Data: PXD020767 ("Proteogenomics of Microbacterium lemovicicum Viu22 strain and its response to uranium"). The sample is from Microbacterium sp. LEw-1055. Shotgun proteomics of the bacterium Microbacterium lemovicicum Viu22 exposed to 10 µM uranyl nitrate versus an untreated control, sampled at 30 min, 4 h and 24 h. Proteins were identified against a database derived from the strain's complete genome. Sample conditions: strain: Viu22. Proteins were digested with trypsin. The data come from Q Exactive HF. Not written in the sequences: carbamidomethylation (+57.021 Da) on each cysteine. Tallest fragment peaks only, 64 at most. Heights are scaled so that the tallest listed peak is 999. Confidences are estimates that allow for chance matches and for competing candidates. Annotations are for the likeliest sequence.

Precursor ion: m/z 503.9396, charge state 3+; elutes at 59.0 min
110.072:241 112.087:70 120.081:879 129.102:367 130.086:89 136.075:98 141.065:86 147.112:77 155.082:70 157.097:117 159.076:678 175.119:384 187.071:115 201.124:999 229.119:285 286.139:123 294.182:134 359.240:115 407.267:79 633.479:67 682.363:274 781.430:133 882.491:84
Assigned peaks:
| m/z | ion |
|---|---|
| 175.12 | y(1) +R |
| 359.24 | y(3) +LA |
| 682.36 | y(6) +HAD |
| 781.43 | y(7) +V |
| 229.12 | b(2) +DL |
| 286.14 | b(3) +G |
| 201.12 | a(2) |
| 129.10 | int GV-CO |
| 157.10 | int GV |
| 159.08 | int AD-CO |
| 187.07 | int AD |
| 110.07 | Imm-H |
| 112.09 | Imm-R-NH3 |
Match: DLGVATATVHADLAR [99%]
Formula: C64H108N20O22
Precursor mass error: +1.5 ppm
Backbone bonds with an ion: 6 of 14
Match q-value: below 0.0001
Neutral mass: 1508.797 Da